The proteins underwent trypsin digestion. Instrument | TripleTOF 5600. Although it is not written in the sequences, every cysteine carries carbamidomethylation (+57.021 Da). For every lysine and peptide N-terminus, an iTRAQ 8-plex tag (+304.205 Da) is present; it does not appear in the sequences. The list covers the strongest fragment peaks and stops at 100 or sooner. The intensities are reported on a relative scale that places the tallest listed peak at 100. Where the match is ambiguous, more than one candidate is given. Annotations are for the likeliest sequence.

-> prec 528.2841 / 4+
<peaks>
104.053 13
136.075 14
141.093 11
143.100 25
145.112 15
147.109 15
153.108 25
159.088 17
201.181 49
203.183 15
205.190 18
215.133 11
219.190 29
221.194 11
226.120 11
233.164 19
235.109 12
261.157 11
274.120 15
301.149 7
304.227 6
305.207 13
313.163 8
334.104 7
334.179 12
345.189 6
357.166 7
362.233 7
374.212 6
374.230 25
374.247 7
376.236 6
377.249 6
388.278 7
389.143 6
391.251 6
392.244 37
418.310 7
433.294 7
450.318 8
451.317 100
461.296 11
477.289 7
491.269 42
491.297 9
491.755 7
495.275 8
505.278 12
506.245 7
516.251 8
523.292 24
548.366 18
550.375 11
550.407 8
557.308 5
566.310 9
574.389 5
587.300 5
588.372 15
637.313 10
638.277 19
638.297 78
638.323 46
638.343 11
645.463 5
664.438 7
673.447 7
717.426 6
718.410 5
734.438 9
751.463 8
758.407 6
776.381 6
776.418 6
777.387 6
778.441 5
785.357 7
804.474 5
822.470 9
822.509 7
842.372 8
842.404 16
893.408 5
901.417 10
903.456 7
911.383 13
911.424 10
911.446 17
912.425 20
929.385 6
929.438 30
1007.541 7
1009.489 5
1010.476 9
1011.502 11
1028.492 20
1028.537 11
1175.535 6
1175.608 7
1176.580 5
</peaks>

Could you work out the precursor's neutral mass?
Computed: 2109.107 Da. Method: (m/z − 1.00728) × 4.

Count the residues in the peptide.
14 residues long.

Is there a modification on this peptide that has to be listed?
No, nothing to report.

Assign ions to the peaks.
y1	451.317
y2	550.375
y3	664.438
y4	751.463
y4^2+	376.236
y5	822.509
b1	392.244
b2	523.292
b3	638.323
b4	785.357
b5	842.404
b6	929.438
b7	1028.492
b8	1175.535
y4-17	734.438
y5-18	804.474
b2-18	505.278
b6-18	911.424
b7-18	1010.476
a2	495.275
internal SNV	301.149
internal SVF	334.179
imm(M)	104.053

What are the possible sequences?
SMDFGSVFLASNVK
Confidence in the match: confident

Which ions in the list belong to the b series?
b1, b2, b3, b4, b5, b6, b7 and b8.

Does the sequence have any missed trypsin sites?
There are none.